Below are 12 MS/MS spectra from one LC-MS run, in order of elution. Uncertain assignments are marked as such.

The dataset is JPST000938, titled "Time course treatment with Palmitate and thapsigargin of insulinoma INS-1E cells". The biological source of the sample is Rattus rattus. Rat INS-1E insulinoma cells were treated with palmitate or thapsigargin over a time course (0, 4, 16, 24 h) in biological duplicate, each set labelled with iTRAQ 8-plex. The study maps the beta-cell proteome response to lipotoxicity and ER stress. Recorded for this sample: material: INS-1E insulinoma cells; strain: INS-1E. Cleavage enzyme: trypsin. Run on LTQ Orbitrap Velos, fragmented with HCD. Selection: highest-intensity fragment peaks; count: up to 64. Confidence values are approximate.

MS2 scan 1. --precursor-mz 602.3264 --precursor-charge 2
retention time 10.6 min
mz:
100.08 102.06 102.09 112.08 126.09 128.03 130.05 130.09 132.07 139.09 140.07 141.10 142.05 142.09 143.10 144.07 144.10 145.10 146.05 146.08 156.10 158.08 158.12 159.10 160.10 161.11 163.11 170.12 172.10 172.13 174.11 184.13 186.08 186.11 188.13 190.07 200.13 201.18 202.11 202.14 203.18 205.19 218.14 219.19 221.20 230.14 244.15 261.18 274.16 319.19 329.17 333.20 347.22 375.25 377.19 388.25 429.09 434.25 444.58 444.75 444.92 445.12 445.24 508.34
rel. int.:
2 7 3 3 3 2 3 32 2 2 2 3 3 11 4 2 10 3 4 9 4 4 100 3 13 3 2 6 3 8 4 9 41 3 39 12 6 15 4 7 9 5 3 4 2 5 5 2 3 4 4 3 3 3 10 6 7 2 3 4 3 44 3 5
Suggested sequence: no peptide assigned

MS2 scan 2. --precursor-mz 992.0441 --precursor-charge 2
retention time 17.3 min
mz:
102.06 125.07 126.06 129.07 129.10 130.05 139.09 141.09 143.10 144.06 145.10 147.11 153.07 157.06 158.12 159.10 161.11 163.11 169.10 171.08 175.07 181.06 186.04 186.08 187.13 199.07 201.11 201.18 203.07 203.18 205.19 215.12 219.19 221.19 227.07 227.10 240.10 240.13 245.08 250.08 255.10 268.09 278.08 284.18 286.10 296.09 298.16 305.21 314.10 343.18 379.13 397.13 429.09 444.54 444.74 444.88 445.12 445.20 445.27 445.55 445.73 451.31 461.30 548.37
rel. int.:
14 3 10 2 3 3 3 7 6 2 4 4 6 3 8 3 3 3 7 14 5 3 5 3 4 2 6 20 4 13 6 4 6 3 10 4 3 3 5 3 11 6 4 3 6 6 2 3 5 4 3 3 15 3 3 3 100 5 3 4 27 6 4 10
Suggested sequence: unassigned

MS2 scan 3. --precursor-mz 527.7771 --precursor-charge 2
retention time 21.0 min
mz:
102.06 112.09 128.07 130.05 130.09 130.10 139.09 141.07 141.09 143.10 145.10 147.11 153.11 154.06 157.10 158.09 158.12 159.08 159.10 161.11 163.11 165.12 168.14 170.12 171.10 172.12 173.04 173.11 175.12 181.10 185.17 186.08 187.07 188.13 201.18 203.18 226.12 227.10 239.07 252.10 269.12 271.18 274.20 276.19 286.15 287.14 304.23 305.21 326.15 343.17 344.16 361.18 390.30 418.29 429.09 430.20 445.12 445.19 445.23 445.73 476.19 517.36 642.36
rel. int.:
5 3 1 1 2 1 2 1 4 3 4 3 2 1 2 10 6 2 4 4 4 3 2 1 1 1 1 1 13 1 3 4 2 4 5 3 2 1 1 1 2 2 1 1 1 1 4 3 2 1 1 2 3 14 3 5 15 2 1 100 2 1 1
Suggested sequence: unidentified

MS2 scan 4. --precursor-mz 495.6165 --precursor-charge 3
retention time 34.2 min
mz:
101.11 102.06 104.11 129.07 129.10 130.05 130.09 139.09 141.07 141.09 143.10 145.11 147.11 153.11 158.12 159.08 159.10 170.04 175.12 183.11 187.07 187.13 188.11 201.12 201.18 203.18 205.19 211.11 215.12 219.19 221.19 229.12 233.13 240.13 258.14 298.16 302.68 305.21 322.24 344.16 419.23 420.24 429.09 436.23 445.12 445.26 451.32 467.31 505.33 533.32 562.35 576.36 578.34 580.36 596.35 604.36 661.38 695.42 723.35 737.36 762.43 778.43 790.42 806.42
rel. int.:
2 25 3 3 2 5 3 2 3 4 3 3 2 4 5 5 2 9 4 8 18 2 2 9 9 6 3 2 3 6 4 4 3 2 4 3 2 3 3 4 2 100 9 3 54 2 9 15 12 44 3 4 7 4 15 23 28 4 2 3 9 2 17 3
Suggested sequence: no reliable match

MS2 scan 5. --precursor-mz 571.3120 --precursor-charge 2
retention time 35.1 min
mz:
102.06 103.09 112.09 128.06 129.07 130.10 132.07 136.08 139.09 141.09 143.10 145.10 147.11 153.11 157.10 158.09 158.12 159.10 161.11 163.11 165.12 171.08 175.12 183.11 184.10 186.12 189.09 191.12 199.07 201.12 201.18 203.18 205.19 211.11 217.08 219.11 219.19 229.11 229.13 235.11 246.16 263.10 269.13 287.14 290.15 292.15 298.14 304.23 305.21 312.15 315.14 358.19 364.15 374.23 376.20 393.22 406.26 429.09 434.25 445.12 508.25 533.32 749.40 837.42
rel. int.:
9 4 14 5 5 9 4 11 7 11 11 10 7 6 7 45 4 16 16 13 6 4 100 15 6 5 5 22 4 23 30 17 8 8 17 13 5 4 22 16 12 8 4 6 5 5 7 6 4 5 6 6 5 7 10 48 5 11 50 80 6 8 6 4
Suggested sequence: (itraq8)-EVTDFAR, probability 95%
Modified residues: an iTRAQ 8-plex tag on the N-terminus
Theoretical neutral mass: 1140.6082 Da
Error: +1.1 ppm
Bond coverage: 6 of 6
Stretches of unproven order: none
Peak identities:
102.06 → Imm-E
112.09 → Imm-R-NH3
158.09 → y1-NH3
175.12 → y1
229.13 → y2-NH3
246.16 → y2
305.21 → intact tag
364.15 → int. TDF
376.20 → y3-NH3
393.22 → y3
406.26 → a1
434.25 → b1
508.25 → y4
533.32 → b2
749.40 → b4

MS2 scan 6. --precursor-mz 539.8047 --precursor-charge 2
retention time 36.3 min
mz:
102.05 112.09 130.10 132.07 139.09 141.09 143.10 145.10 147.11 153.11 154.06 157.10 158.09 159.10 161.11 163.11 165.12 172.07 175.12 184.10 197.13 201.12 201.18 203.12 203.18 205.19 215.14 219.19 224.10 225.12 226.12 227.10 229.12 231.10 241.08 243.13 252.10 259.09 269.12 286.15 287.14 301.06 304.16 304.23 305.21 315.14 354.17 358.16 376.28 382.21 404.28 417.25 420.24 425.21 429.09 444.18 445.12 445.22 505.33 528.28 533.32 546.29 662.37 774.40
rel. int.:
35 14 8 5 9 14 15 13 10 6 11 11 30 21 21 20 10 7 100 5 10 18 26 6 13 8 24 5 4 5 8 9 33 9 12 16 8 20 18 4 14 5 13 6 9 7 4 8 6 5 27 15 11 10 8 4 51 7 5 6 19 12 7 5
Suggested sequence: no reliable match

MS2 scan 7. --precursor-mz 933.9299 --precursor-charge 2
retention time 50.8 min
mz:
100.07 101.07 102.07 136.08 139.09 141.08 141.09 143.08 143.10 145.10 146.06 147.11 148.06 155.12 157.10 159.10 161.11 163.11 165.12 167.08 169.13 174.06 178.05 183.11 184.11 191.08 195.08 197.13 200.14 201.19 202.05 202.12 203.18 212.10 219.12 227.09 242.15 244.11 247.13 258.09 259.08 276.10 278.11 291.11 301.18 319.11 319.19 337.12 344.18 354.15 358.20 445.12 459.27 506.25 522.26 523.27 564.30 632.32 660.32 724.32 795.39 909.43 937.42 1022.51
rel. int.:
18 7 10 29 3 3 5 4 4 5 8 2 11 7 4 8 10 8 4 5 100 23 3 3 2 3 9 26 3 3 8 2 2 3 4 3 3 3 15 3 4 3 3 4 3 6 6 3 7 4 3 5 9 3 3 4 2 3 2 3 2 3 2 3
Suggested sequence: no confident match

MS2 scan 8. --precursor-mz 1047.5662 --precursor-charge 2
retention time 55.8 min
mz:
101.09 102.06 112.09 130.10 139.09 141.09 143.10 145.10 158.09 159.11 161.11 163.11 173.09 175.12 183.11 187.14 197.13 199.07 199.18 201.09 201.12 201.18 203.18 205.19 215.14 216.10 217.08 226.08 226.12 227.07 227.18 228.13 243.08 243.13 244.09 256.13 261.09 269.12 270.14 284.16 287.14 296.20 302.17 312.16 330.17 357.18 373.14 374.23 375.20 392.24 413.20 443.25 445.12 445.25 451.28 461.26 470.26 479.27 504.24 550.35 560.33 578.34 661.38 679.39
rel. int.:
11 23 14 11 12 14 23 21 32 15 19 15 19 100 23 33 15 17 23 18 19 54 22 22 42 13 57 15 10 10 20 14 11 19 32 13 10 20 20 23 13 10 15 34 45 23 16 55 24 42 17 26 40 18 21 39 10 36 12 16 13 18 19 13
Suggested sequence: no peptide assigned

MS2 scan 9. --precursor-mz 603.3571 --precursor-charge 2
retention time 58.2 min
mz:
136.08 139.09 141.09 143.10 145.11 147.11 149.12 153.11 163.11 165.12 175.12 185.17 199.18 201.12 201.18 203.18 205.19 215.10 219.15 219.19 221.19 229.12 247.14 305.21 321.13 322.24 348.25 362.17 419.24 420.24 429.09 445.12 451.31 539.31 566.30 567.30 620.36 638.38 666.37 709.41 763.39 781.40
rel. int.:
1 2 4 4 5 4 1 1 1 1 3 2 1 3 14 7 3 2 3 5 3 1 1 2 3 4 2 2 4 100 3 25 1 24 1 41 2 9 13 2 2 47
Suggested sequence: (itraq8)-M(ox)DVPIVLV, probability 60%
Peak identities:
305.21 → intact tag
763.39 → b4

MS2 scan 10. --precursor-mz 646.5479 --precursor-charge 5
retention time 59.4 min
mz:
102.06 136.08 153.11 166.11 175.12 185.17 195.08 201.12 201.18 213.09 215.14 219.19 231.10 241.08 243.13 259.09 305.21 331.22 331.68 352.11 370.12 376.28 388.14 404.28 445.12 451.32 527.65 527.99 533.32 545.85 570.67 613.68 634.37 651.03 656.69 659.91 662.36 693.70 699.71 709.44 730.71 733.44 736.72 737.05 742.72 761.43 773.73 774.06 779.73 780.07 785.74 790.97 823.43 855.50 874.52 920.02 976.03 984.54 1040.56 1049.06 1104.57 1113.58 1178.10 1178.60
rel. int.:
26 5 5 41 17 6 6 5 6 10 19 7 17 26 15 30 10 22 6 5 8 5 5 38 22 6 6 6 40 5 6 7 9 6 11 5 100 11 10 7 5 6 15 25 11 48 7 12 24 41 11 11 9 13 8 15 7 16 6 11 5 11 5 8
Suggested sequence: (itraq8)-VEEVLEEEEEEYVVEK(itraq8)VLDRR, probability 99%
Modified residues: an iTRAQ 8-plex tag on the N-terminus and an iTRAQ 8-plex tag on K16
Theoretical neutral mass: 3227.7023 Da
Error: +0.3 ppm
Bond coverage: 16 of 20
Stretches of unproven order: V14-E15, K16-D19
Peak identities:
102.06 → Imm-E
136.08 → Imm-Y
166.11 → y2^2
175.12 → y1
215.14 → int. LE-CO
231.10 → int. EE-CO
241.08 → int. EE-H2O
243.13 → int. LE
259.09 → int. EE
305.21 → intact tag
331.22 → y2
370.12 → int. EEE-H2O
376.28 → a1
388.14 → int. EEE
404.28 → b1
527.65 → y10^3
527.99 → y10^3 iso1
533.32 → b2
545.85 → y6^2
570.67 → y11^3
613.68 → y12^3
634.37 → a3
656.69 → y13^3
659.91 → y8^2
662.36 → b3
699.71 → y14^3
709.44 → y9^2
733.44 → a4
742.72 → y15^3
761.43 → b4
785.74 → y16^3
790.97 → y10^2
823.43 → y17^3
855.50 → y11^2
874.52 → b5
920.02 → y12^2
976.03 → y13-NH3^2
984.54 → y13^2
1040.56 → y14-NH3^2
1049.06 → y14^2
1104.57 → y15-H2O^2
1113.58 → y15^2
1178.10 → y16^2
1178.60 → y16^2 iso1

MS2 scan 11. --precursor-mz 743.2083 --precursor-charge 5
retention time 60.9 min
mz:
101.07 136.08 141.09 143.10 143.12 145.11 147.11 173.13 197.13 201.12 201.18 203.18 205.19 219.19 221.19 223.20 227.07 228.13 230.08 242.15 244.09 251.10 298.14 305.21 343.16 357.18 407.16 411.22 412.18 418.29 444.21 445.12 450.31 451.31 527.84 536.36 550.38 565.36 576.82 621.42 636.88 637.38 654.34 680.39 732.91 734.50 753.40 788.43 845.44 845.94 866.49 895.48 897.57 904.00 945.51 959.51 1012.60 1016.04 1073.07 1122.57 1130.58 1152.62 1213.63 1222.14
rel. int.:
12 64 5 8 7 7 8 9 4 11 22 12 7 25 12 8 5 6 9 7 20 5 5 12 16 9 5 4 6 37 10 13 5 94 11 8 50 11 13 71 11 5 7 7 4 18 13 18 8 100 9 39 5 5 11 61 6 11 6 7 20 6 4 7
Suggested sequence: unidentified

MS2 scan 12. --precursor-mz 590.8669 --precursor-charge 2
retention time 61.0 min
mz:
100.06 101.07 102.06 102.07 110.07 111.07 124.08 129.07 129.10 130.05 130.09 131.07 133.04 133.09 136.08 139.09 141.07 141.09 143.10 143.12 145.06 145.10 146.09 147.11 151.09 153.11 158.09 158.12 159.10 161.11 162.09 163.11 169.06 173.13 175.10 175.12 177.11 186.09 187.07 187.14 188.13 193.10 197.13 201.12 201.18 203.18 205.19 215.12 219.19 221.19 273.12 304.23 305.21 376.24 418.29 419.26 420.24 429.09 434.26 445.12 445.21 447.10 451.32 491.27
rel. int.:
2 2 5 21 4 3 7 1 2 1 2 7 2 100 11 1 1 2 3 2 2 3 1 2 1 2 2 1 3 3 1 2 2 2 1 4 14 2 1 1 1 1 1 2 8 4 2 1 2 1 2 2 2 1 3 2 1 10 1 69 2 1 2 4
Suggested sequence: no peptide assigned